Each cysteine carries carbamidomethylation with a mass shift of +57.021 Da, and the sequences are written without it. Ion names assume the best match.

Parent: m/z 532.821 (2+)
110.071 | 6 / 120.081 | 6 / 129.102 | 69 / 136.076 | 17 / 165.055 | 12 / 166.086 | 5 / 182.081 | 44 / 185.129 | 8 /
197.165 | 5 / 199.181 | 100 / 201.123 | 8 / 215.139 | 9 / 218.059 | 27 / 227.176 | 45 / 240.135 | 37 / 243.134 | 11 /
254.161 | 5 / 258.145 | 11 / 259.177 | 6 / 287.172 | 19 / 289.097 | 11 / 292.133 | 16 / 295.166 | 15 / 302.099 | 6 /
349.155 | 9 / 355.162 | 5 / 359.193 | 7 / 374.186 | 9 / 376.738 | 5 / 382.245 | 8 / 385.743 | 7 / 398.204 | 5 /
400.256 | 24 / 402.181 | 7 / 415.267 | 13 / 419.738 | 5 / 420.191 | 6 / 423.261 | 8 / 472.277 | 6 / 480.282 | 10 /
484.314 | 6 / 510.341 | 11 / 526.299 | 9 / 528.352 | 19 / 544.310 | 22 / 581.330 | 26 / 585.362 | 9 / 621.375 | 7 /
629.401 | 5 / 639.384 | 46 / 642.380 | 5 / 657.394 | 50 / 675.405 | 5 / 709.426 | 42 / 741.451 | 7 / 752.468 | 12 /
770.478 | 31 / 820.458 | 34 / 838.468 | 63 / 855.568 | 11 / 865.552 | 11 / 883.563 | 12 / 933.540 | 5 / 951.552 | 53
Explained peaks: 136.08 [imm Y], 182.08 [y1], 199.18 [a2], 215.14 [internal LE-CO], 227.18 [b2], 240.14 [internal EK-H2O], 243.13 [internal LE], 258.15 [internal EK], 287.17 [internal KTG], 295.17 [y2], 359.19 [internal EKT], 376.74 [b7-H2O(2+)], 385.74 [b7(2+)], 400.26 [internal TGKL], 415.27 [internal KTGK], 419.74 [y7(2+)], 423.26 [y3], 472.28 [internal LEKT], 480.28 [y4], 484.31 [b4], 581.33 [y5], 585.36 [b5], 642.38 [b6], 709.43 [y6], 752.47 [b7-H2O], 770.48 [b7], 820.46 [y7-H2O], 838.47 [y7], 855.57 [a8], 865.55 [b8-H2O], 883.56 [b8], 933.54 [y8-H2O], 951.55 [y8]
First choice: ILEKTGKLY [99%]
PTMs: none
Elemental formula: C50H85N11O14
Monoisotopic mass: 1063.6277 Da
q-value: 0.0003
From protein: Peptidase M24 domain-containing protein (CELE_W08E12.7, Q9N5B3)
Protein positions: 67-75
Precursor neutral mass: 1063.627 Da

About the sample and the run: The sample was prepared from Caenorhabditis elegans. Recorded for this sample: strain: syp-4::ha(ie29); gfp::cosa-1(meIs8); genotype: HA-tagged SYP-4, GFP-tagged COSA-1; material: meiotic nuclei from germline; time: young adult (48 hours after L1); medium: peptone-enriched nematode growth medium with E. coli OP50; treatment: bait: anti-HA antibody (SYP-4::HA); extract: anti-HA immunoprecipitation, in-gel digestion. Proteins were digested with chymotrypsin.